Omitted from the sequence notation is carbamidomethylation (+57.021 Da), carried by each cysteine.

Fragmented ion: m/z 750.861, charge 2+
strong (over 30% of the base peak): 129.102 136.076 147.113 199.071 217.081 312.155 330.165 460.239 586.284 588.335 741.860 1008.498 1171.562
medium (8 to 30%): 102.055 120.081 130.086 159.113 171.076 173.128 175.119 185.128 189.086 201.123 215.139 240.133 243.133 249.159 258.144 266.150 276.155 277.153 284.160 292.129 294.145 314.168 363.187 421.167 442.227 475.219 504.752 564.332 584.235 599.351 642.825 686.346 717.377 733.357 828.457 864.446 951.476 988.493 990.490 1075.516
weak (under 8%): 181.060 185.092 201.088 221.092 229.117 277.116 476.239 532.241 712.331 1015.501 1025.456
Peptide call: ESIYGSFEKPSEK
Estimated confidence: very high, 99%
Mods: none
Molecular formula: C67H101N15O24
Fragment annotation:
* 147.113 = y1
* 276.155 = y2
* 363.187 = y3
* 460.239 = y4
* 588.335 = y5
* 717.377 = y6
* 864.446 = y7
* 951.476 = y8
* 476.239 = y8^2
* 1008.498 = y9
* 504.752 = y9^2
* 1171.562 = y10
* 586.284 = y10^2
* 642.825 = y11^2
* 686.346 = y12^2
* 217.081 = b2
* 330.165 = b3
* 129.102 = y1-H2O
* 130.086 = y1-NH3
* 258.144 = y2-H2O
* 442.227 = y4-H2O
* 990.490 = y9-H2O
* 199.071 = b2-H2O
* 312.155 = b3-H2O
* 475.219 = b4-H2O
* 532.241 = b5-H2O
* 102.055 = a1
* 189.086 = a2
* 741.860 = p-H2O^2
* 173.128 = internal SI-CO
* 185.092 = internal PS
* 201.123 = internal SI
* 221.092 = internal YG
* 249.159 = internal IY-CO
* 277.116 = internal FE
* 277.153 = internal IY
* 292.129 = internal GSF
* 120.081 = imm F
* 136.076 = imm Y

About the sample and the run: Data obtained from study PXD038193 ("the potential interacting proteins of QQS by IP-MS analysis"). Derived from Arabidopsis thaliana. Experimental condition: material: anthers; time: flower stage 12-15; genotype: QQS overexpression (35S:QQS-GFP); extract: anti-GFP immunoprecipitation. The sample was digested using trypsin. Recorded with HCD fragmentation (instrument: LTQ).